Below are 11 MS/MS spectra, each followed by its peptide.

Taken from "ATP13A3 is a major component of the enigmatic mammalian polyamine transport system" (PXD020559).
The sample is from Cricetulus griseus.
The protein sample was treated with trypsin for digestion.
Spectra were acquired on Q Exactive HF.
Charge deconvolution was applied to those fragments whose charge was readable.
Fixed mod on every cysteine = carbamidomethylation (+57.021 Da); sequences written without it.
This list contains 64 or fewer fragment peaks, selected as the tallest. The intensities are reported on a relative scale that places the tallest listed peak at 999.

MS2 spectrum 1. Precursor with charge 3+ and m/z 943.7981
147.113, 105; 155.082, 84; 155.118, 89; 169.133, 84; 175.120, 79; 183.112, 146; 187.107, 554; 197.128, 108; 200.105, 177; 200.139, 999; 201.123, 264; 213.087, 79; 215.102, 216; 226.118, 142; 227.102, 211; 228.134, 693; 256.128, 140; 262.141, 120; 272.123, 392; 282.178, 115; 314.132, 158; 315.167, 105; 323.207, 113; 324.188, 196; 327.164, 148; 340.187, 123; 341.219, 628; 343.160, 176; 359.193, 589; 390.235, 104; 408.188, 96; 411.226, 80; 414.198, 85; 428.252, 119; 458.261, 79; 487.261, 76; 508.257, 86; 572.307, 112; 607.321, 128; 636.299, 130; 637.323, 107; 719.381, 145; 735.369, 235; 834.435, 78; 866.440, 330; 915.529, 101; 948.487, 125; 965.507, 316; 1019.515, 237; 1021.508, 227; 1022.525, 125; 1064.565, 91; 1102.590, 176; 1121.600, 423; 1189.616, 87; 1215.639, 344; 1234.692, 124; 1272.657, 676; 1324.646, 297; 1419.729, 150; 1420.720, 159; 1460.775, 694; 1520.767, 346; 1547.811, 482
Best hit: DVGAAQLSEYFQTFGPVANVVMDKDK 99%
Precursor error: +1.2 ppm
Intensity explained: 36%
Taxon: Cricetulus griseus
Order taken from the database: D1-V2, Q6-Q12, P16-V17, M22-D23
Peak assignments: y1+ 147.113, y2+ 262.141, y3+ 390.235, y5+ 636.299, y6+ 735.369, y7+ 834.435, y8+ 948.487, y9+ 1019.515, y11+ 1215.639, y12+ 1272.657, y13+ 1419.729, y14+ 1520.767, b2+ 215.102, b3+ 272.123, b4+ 343.160, b5+ 414.198, b7-H2O+ 637.323, a2+ 187.107, a4+ 315.167, internal-VGA 228.134, y13+ 13C 1420.720

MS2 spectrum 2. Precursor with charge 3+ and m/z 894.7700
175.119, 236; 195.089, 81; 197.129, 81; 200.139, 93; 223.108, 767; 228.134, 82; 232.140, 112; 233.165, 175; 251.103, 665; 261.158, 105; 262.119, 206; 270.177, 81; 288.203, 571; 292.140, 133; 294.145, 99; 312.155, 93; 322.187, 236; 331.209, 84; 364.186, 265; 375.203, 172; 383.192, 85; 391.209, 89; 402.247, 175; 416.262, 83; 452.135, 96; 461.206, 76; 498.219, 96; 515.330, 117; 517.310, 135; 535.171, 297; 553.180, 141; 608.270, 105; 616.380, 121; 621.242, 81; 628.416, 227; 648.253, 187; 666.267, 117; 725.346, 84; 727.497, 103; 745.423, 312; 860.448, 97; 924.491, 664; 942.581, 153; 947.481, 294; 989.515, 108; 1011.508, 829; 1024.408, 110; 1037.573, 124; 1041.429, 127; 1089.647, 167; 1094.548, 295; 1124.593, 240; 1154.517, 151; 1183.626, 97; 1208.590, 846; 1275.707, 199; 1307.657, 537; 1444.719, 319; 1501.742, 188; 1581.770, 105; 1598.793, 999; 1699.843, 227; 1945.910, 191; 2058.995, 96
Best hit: VTAQSTNSEETMQGEFNTVLLAVGR 90%
Precursor error: -3.2 ppm
Intensity explained: 14%
Order taken from the database: V1-S8, E9-Q13, G14-E15, N17-T18
Peak assignments: y1+ 175.119, y2+ 232.140, y3+ 331.209, y4+ 402.247, y5+ 515.330, y6+ 628.416, y7+ 727.497, y9+ 942.581, y10+ 1089.647, y12+ 1275.707, y17++ 947.481, b4-NH3+ 383.192

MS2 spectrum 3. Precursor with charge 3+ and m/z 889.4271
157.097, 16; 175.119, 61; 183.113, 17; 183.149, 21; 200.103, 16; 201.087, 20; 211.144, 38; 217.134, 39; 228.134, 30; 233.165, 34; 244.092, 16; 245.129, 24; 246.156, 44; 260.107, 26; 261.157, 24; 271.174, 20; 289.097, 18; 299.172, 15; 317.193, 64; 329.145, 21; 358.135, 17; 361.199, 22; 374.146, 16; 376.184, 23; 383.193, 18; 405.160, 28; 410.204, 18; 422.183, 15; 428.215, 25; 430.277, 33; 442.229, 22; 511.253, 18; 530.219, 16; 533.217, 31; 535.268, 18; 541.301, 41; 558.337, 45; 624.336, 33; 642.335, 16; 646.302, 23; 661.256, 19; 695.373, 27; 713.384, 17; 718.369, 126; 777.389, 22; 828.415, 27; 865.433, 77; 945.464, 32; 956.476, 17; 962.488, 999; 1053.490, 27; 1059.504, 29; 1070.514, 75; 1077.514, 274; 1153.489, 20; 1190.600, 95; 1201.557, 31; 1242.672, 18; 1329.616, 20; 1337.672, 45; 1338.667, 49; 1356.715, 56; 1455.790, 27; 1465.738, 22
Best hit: VGAAELTADQNMQFIDPFCQIAAR 99%
Precursor error: -1.3 ppm
Intensity explained: 86%
Order taken from the database: V1-G2, T7-A8
Peak assignments: y1+ 175.119, y2+ 246.156, y3+ 317.193, y4+ 430.277, y5+ 558.337, y6+ 718.369, y7+ 865.433, y8+ 962.488, y9+ 1077.514, y10+ 1190.600, y11+ 1337.672, y12+ 1465.738, b2+ 157.097, b3+ 228.134, b4+ 299.172, b5+ 428.215, b6+ 541.301, b8+ 713.384, b9+ 828.415, b10+ 956.476, b11+ 1070.514, b12+ 1201.557, b13+ 1329.616, y8-NH3+ 945.464, y9-H2O+ 1059.504, b5-H2O+ 410.204, b7-H2O+ 624.336, b8-H2O+ 695.373, b11-NH3+ 1053.490, a4+ 271.174, internal-GAA 200.103, internal-AE 201.087, internal-PF-CO 217.134, internal-DQ 244.092, internal-PF 245.129, internal-MQ 260.107, internal-CQ 289.097, internal-GAAE 329.145, internal-DQN 358.135, internal-FID 376.184, internal-PFC 405.160, internal-PFCQ 533.217, internal-PFCQI 646.302, y11+ 13C 1338.667

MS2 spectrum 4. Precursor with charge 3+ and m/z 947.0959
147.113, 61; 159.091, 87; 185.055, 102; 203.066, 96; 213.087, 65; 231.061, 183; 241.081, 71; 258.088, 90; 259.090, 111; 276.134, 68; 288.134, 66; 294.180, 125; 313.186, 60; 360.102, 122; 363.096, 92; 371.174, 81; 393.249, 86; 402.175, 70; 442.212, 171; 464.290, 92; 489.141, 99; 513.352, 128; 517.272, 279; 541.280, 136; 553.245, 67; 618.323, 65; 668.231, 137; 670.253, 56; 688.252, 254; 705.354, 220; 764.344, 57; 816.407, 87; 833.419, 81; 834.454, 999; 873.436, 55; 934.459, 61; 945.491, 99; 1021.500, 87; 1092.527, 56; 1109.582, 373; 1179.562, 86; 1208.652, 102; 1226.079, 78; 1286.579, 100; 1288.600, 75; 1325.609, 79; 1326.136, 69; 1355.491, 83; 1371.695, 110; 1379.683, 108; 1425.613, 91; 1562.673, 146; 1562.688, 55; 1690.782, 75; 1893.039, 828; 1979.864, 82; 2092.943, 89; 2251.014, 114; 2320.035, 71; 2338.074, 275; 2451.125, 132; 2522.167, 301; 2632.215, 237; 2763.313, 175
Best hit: FDCSSAPDICSDLYVFQPCLAVFK 90%
Precursor error: -1.6 ppm
Intensity explained: 31%
Order taken from the database: F1-A6, P7-D12, F16-Q17, P18-L20
Peak assignments: y1+ 147.113, y2+ 294.180, y3+ 393.249, y4+ 464.290, y7+ 834.454, y9+ 1109.582, y10+ 1208.652, y11+ 1371.695, b6+ 668.231, b12+ 1355.491, y8-NH3+ 945.491, internal-DCS 363.096, internal-PCL 371.174, internal-PCLA 442.212, internal-PCLAV 541.280

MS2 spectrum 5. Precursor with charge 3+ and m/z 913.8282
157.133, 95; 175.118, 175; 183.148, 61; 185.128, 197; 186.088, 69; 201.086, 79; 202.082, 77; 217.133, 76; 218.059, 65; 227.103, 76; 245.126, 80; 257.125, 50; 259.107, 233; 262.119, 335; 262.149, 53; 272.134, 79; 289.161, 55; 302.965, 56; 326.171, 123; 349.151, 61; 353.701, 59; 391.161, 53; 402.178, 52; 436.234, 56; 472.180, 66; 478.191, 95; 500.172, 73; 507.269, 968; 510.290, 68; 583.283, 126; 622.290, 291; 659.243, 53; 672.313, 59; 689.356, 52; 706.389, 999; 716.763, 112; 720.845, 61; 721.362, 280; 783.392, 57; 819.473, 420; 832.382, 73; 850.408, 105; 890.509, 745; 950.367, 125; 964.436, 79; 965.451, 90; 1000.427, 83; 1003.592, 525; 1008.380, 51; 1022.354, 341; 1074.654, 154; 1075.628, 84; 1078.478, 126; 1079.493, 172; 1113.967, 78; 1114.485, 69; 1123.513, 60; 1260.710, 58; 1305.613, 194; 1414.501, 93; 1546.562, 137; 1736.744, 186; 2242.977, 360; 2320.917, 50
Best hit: LAIPEVWASLAEAEGQAIAIPLSFSR 90%
Precursor error: -0.6 ppm
Intensity explained: 36%
Order taken from the database: L1-A2, I3-A17, P21-F24
Peak assignments: y1+ 175.118, y2+ 262.149, y6+ 706.389, y6++ 353.701, y7+ 819.473, y8+ 890.509, y9+ 1003.592, b2+ 185.128, y2-NH3+ 245.126, y6-NH3+ 689.356, a2+ 157.133, internal-GQA 257.125, internal-PEV 326.171, internal-PEVWA 583.283

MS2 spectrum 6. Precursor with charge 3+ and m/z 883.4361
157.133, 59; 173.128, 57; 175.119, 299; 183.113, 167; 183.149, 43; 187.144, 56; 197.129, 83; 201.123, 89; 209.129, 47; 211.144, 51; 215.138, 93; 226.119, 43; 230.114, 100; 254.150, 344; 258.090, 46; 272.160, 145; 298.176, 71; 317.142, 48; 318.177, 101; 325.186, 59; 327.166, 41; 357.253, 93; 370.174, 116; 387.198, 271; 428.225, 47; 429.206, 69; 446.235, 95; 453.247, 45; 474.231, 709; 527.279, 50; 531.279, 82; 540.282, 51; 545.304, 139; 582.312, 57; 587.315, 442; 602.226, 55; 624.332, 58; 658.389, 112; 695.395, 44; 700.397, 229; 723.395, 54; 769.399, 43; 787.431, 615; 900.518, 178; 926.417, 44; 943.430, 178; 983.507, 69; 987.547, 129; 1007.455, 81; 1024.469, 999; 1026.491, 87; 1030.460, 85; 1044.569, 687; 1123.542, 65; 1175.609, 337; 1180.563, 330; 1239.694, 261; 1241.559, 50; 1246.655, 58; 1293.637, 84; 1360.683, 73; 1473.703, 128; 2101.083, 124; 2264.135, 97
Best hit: ITTQSPLNQSSMNAMGSLSILSPDR 99%
Precursor error: -3.0 ppm
Intensity explained: 56%
Order taken from the database: I1-T2, T3-S5, P6-Q9, S10-M12, P23-D24
Peak assignments: y1+ 175.119, y3+ 387.198, y4+ 474.231, y5+ 587.315, y6+ 700.397, y7+ 787.431, y8+ 900.518, y9+ 987.547, y10+ 1044.569, y11+ 1175.609, y12+ 1246.655, y13+ 1360.683, b2+ 215.138, b5+ 531.279, b9+ 983.507, b14+ 1473.703, y3-NH3+ 370.174, b2-H2O+ 197.129, b3-H2O+ 298.176, a2+ 187.144, internal-SL-CO 173.128, internal-SL-H2O 183.113, internal-PL-CO 183.149, internal-SL 201.123, internal-PL 211.144, internal-TQ 230.114, internal-PLN 325.186, internal-PLNQ 453.247, internal-PLNQS 540.282

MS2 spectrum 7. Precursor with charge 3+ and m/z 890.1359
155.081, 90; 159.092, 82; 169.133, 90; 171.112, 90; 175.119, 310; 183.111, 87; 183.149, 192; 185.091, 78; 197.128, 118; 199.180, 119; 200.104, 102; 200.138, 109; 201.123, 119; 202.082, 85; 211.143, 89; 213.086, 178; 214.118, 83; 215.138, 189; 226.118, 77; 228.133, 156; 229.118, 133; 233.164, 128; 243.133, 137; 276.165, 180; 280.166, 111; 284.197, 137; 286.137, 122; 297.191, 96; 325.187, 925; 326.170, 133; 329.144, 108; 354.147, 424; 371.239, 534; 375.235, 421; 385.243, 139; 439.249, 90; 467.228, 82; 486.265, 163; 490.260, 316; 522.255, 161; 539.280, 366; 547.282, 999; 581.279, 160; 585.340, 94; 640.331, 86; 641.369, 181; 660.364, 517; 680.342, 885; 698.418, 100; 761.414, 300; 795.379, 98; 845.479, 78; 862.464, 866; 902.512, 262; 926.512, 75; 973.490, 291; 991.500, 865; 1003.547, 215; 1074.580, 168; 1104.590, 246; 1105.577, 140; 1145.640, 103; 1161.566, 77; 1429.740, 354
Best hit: CLPLNVDLLNSPDLLETTIGDVTR 90%
Precursor error: +2.6 ppm
Intensity explained: 71%
Order taken from the database: C1-S11, P12-L14
Peak assignments: y1+ 175.119, y2+ 276.165, y3+ 375.235, y4+ 490.260, y5+ 547.282, y6+ 660.364, y7+ 761.414, y8+ 862.464, y9+ 991.500, y10+ 1104.590, y13+ 1429.740, y9-H2O+ 973.490, b5-NH3+ 581.279, b6-NH3+ 680.342, b7-NH3+ 795.379, internal-IG 171.112, internal-VT-H2O 183.111, internal-LP-CO 183.149, internal-SP 185.091, internal-TI-H2O 197.128, internal-LN-CO 200.138, internal-VT 201.123, internal-NS 202.082, internal-LP 211.143, internal-PD 213.086, internal-NV 214.118, internal-TI 215.138, internal-LN 228.133, internal-DL 229.118, internal-LE 243.133, internal-IGD 286.137, internal-PLN 325.187, internal-PDL 326.170, internal-NVD 329.144, internal-PLNVD 539.280

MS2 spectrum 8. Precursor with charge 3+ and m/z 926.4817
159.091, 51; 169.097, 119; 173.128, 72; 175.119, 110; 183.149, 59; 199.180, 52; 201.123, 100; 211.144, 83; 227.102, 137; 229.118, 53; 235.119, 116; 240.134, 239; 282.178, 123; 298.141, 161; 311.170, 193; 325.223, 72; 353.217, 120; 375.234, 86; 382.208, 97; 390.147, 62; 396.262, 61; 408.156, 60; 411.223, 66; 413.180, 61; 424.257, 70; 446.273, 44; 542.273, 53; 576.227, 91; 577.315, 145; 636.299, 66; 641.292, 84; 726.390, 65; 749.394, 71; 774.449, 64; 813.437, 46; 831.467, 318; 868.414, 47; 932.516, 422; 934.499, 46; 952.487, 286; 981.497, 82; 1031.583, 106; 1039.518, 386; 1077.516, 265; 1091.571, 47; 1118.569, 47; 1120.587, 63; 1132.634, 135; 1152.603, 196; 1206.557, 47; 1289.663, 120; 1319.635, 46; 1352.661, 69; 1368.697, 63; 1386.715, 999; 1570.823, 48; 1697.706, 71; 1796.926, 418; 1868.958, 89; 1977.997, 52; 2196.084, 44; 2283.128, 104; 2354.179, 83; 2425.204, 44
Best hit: LPAAAASAEQAPEALPHLSPEALGYFR 99%
Precursor error: +1.7 ppm
Intensity explained: 64%
Taxon: Cricetulus griseus
Order taken from the database: L1-P2, A8-A11, P12-E13, A14-L15, P20-E21, A22-L23, G24-F26
Peak assignments: y1+ 175.119, y4+ 542.273, y6+ 726.390, y8+ 952.487, y9+ 1039.518, y10+ 1152.603, y11+ 1289.663, y12+ 1386.715, y14+ 1570.823, y16+ 1796.926, y20+ 2196.084, y21+ 2283.128, y22+ 2354.179, y23+ 2425.204, b2+ 211.144, b3+ 282.178, b4+ 353.217, b5+ 424.257, b11+ 981.497, b23++ 1118.569, y12-H2O+ 1368.697, y18-H2O+ 1977.997, a2+ 183.149, a4+ 325.223, a5+ 396.262, internal-PA 169.097, internal-LS-CO 173.128, internal-LS 201.123, internal-PE 227.102, internal-PH 235.119, internal-PAA 240.134, internal-APE 298.141, internal-PAAA 311.170, internal-PAAAA 382.208, internal-PEAL 411.223

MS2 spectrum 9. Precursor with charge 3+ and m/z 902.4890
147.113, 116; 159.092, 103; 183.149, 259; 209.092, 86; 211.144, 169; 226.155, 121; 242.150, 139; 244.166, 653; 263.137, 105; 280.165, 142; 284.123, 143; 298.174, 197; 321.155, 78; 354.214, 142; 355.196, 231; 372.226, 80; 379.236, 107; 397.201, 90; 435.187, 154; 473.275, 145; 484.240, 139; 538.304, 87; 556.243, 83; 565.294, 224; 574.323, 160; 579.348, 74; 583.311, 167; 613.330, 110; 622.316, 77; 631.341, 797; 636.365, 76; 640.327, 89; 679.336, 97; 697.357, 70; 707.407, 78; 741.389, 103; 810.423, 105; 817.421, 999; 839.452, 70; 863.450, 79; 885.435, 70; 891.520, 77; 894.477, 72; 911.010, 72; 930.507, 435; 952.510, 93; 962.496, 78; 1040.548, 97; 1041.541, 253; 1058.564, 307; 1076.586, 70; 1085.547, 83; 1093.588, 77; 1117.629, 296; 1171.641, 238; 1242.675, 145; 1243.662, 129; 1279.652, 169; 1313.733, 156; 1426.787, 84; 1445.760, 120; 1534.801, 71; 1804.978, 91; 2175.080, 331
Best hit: GEPLSVGTSGPPSLLAALQLWGTTQPK 99%
Precursor error: +0.6 ppm
Intensity explained: 75%
Taxon: Cricetulus griseus
Order taken from the database: G1-P3, S9-G10, P11-L14
Peak assignments: y1+ 147.113, y2+ 244.166, y3+ 372.226, y4+ 473.275, y5+ 574.323, y6+ 631.341, y7+ 817.421, y8+ 930.507, y9+ 1058.564, y10+ 1171.641, y11+ 1242.675, y12+ 1313.733, y13+ 1426.787, y17++ 911.010, b3+ 284.123, b4+ 397.201, b5+ 484.240, b6+ 583.311, b7+ 640.327, b8+ 741.389, b10+ 885.435, b14+ 1279.652, b17+ 1534.801, y2-H2O+ 226.155, y3-H2O+ 354.214, y3-NH3+ 355.196, y6-H2O+ 613.330, y9-H2O+ 1040.548, y9-NH3+ 1041.541, b6-H2O+ 565.294, b7-H2O+ 622.316, b16-H2O+ 1445.760, internal-PL-CO 183.149, internal-PL 211.144, internal-LQ 242.150, internal-PLS-H2O 280.165, internal-PLS 298.174, internal-PPSLLA 579.348, Imm-W 159.092

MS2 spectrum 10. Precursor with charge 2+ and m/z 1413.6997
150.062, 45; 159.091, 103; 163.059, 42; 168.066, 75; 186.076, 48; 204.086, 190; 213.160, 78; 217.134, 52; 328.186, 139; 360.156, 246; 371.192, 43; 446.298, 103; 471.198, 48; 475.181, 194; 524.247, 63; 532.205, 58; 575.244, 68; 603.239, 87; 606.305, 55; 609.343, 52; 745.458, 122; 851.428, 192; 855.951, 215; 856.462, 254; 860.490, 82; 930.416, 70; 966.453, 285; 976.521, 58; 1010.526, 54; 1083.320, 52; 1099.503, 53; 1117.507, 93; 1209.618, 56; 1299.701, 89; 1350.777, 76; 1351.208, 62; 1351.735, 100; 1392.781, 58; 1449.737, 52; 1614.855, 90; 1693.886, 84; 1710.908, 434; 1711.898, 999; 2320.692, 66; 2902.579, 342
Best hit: VLDWPFDDGAPPSNQIVDDWLSLVK 90%
Precursor error: -2.3 ppm
Intensity explained: 34%
Order taken from the database: V1-L2, W4-A10, P11-D18, W20-L21, S22-K25
Peak assignments: y4+ 446.298, y6+ 745.458, y7+ 860.490, y15+ 1710.908, y15++ 855.951, b2+ 213.160, b3+ 328.186, y15-NH3+ 1693.886, internal-PFD 360.156, internal-PFDD 475.181, internal-PPSNQ 524.247, internal-PFDDG 532.205, internal-PFDDGA 603.239, Imm-W 159.091

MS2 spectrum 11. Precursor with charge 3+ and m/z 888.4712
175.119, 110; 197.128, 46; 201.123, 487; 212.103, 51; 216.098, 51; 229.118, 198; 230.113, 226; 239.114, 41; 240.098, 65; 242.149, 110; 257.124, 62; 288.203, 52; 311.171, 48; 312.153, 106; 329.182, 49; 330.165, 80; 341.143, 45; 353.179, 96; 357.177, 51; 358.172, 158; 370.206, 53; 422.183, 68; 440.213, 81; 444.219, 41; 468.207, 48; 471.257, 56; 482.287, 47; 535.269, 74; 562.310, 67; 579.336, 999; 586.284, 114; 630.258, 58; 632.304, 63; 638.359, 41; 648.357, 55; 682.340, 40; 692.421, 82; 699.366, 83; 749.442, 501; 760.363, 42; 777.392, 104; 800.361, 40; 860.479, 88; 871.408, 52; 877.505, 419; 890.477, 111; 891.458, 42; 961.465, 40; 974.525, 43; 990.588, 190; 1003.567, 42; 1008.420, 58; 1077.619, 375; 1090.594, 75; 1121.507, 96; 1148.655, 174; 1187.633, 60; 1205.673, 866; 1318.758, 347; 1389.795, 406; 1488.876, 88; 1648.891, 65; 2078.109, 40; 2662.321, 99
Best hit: DITQQLQSTCVALGASIQGLPGHIR 99%
Precursor error: +2.1 ppm
Intensity explained: 80%
Order taken from the database: D1-I2, Q7-T9, G22-H23
Peak assignments: y1+ 175.119, y2+ 288.203, y4+ 482.287, y5+ 579.336, y6+ 692.421, y7+ 749.442, y8+ 877.505, y9+ 990.588, y10+ 1077.619, y11+ 1148.655, y12+ 1205.673, y13+ 1318.758, y14+ 1389.795, y15+ 1488.876, y16+ 1648.891, y20+ 2078.109, b2+ 229.118, b3+ 330.165, b5+ 586.284, b6+ 699.366, y5-NH3+ 562.310, y8-NH3+ 860.479, b3-H2O+ 312.153, b4-H2O+ 440.213, b6-NH3+ 682.340, a2+ 201.123, internal-TQ-H2O 212.103, internal-QS 216.098, internal-TQ 230.113, internal-QL 242.149, internal-QQ 257.124, internal-LQS-H2O 311.171, internal-LQS 329.182, internal-TQQ 358.172, internal-QQL 370.206, internal-ITQQ 471.257